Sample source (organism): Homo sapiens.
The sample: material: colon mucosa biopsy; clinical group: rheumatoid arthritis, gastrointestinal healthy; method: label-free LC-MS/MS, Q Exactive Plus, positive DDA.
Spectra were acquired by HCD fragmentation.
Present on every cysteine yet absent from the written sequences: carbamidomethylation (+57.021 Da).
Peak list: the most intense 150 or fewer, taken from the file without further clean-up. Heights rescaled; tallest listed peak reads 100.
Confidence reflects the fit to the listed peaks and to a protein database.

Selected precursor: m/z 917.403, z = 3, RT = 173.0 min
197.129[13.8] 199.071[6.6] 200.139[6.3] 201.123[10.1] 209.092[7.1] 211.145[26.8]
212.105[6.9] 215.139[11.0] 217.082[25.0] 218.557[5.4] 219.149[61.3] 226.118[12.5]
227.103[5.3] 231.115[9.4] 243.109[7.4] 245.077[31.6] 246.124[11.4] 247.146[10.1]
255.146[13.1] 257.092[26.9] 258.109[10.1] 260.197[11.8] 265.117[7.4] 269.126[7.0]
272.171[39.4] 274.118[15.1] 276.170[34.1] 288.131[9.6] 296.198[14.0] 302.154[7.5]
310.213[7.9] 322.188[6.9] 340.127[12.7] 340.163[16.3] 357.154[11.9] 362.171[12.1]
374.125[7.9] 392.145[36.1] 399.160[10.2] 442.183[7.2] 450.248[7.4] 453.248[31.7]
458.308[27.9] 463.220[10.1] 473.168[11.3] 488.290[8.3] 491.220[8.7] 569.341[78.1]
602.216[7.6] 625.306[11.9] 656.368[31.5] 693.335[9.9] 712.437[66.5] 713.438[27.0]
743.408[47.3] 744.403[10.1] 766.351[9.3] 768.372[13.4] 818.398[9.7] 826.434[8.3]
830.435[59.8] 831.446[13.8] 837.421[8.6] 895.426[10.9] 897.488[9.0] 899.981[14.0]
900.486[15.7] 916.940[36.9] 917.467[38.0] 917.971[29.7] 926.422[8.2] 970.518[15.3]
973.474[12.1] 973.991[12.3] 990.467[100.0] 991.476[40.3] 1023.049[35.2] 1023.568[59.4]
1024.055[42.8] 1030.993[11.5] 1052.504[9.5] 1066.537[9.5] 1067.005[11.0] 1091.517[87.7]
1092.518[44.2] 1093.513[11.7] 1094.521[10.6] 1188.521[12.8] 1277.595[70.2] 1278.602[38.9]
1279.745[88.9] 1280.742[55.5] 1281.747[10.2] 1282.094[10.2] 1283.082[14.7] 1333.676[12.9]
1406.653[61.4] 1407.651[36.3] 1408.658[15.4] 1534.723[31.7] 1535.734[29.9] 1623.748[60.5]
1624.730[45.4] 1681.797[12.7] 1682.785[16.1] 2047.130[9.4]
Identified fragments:
- 272.171: y2
- 569.341: y5
- 656.368: y6
- 743.408: y7
- 830.435: y8
- 990.467: y9
- 1091.517: y10
- 1277.595: y11
- 1406.653: y12
- 1534.723: y13
- 1681.797: y14
- 973.474: y16²⁺
- 1188.521: y20²⁺
- 274.118: b2
- 255.146: y2-NH3
- 276.170: y5-H2O²⁺
- 357.154: b3-H2O
- 246.124: a2
- 831.446: y8 13C
- 991.476: y9 13C
- 1092.518: y10 13C
- 1093.513: y10 13C2
- 1094.521: y10 13C3
- 1278.602: y11 13C
- 1407.651: y12 13C
- 1408.658: y12 13C2
- 1535.734: y13 13C
What it could be:
#1 WSTDEAN(+0.98)TYFKEWTCSSSPSLPR [very high, 98%]
PTMs: deamidation on N7 | Monoisotopic mass: 2749.1966 Da | Share of listed intensity explained: 40% | Cleavages seen: 14 of 22 | Species: Homo sapiens